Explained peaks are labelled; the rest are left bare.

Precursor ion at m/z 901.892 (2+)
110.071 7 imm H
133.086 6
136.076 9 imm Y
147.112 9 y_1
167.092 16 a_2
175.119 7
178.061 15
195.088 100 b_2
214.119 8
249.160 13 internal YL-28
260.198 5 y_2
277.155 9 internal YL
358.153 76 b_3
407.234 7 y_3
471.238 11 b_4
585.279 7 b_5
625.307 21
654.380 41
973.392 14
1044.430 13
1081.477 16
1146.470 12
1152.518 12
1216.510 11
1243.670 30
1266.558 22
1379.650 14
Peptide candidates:
#1 GHYLNATAGTC(+45.99)EEM(+15.99)IK isolated at M+3 | 45%
#2 GHYLNATAGTC(+45.99)EEM(+15.99)LK isolated at M+3 | 45%
The sequence fits with Ile and with Leu.
Precursor neutral mass: 1801.769 Da (M+3 peak)

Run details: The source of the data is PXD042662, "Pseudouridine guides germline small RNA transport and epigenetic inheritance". Sample: Arabidopsis thaliana. Sample conditions: extract: anti-GFP immunoprecipitation. Cleaved with trypsin. Instrument for these spectra: Orbitrap Exploris 480.